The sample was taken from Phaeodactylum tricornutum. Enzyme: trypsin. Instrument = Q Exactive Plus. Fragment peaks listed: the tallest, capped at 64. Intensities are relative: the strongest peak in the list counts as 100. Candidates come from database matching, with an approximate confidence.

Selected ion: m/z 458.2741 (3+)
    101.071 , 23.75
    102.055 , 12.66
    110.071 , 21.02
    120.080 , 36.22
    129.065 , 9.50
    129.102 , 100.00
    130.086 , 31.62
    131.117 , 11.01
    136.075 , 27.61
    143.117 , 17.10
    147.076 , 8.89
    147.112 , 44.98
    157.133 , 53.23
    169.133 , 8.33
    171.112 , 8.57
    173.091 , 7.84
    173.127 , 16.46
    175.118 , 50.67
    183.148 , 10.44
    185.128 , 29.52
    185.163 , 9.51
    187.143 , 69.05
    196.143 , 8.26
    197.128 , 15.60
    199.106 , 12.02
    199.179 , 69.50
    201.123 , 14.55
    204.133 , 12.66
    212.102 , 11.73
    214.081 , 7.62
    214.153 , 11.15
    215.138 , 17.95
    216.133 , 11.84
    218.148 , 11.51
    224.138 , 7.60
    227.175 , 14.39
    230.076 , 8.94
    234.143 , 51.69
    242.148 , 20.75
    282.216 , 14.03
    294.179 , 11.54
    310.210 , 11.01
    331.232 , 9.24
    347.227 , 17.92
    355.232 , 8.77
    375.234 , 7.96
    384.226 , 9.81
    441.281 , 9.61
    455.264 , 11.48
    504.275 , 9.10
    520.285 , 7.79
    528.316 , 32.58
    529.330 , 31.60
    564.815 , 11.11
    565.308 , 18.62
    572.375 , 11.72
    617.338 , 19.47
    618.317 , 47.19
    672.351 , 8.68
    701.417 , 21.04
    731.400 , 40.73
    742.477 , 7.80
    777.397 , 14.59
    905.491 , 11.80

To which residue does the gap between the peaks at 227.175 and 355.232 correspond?
They sit 128.057 apart, and that matches glutamine (Q) (residue mass 128.059).

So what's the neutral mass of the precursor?
1371.800 Da, the result of (m/z minus 1.00728) times 3.

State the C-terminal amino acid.
K, lysine.

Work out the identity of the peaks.
y1 = 147.112; y2 = 234.143; y3 = 347.227; y7 = 777.397; y8 = 905.491; b2 = 227.175; b3 = 355.232; y1-H2O = 129.102; y1-NH3 = 130.086; y2-H2O = 216.133; y4-NH3^2 = 215.138; y5-H2O = 529.330; y10-H2O^2 = 564.815; y10-NH3^2 = 565.308; a2 = 199.179; imm(Q) = 101.071

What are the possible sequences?
LLQLKDDTVISK
Confidence: 0.99

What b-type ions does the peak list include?
b2 and b3.

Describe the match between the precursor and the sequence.
By calculation the m/z is 458.2731, which means an error of +2.3 ppm.

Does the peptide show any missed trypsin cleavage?
The enzyme failed to cut after K5, giving a count of 1.